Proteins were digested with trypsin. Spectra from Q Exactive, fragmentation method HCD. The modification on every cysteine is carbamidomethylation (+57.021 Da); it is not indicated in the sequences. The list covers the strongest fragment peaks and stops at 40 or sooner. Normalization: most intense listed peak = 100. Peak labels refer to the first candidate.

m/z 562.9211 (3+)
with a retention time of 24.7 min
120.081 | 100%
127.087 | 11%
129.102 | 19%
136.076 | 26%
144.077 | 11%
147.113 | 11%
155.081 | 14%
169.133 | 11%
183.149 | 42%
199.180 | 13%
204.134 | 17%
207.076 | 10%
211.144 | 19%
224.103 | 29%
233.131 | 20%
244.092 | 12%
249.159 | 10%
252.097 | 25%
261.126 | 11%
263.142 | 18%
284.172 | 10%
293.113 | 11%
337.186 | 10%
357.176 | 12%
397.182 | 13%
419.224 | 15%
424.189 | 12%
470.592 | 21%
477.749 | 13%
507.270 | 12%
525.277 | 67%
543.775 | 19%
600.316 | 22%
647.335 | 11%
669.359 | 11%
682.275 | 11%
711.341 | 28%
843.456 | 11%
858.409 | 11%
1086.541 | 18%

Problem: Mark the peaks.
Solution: 147.113 y1 +K, 284.172 y2 +H, 525.277 y5 +PGS, 263.142 y5^2+, 711.341 y7 +GE, 858.409 y8 +F, 261.126 b2 +M[+15.9949]L, 424.189 b3 +Y, 682.275 b5 +EE, 129.102 y1-H2O, 507.270 y5-H2O, 233.131 a2, 127.087 internal PG-CO, 155.081 internal PG, 293.113 internal YE, 120.081 Imm-F, 136.076 Imm-Y

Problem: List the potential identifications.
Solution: M[+15.9949]LYEEFFGEPGSHK (99%)